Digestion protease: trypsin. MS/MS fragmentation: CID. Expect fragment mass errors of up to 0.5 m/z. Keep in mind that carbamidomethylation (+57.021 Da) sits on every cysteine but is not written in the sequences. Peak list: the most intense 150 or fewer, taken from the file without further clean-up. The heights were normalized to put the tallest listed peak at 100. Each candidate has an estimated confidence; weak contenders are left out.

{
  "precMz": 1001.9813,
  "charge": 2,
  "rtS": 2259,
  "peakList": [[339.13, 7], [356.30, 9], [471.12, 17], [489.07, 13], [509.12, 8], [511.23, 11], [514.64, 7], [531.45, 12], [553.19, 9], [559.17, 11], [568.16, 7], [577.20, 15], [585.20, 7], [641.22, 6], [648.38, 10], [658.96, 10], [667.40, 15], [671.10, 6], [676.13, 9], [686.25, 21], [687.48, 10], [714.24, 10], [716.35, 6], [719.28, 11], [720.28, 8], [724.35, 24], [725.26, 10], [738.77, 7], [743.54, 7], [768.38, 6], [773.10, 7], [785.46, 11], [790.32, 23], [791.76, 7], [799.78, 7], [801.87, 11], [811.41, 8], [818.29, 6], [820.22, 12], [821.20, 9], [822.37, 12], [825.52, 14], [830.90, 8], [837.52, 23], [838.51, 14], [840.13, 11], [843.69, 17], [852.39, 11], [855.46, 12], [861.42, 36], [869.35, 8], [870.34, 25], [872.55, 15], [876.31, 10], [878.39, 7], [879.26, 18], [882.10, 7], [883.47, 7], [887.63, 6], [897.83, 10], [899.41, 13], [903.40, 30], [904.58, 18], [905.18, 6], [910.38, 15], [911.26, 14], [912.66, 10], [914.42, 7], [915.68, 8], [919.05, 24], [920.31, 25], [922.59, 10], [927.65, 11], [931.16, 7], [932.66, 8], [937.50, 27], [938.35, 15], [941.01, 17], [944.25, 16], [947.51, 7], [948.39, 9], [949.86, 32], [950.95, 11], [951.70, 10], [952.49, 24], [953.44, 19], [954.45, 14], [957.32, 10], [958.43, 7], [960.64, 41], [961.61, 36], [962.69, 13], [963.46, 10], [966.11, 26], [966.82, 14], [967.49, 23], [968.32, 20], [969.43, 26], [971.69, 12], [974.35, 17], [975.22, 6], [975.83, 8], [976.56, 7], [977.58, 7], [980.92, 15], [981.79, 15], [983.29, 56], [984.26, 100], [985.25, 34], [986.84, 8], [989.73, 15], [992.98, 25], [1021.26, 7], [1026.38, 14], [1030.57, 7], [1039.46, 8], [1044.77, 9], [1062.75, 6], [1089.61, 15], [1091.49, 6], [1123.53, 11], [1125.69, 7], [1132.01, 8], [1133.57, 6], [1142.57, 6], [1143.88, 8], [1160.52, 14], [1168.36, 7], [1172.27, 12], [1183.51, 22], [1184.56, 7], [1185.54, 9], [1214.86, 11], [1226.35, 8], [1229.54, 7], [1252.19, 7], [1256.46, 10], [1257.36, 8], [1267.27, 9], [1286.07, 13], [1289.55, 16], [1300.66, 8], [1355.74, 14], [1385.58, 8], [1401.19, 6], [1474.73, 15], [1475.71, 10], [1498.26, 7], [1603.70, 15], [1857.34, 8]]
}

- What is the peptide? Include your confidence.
  KEAAEGQEAEVAAAATEEAK (very strong, 99%)

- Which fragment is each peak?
  * 511.23 = b5-H2O
* 568.16 = b6-H2O
* 577.20 = y5
* 648.38 = y6
* 686.25 = a7
* 714.24 = b7
* 719.28 = y7
* 790.32 = y8
* 861.42 = y9
* 914.42 = b9
* 960.64 = y10
* 992.98 = prec-H2O²⁺
* 1026.38 = b10-NH3
* 1089.61 = y11
* 1160.52 = y12
* 1289.55 = y13
* 1355.74 = b14
* 1474.73 = y15
* 1475.71 = y15+i
* 1603.70 = y16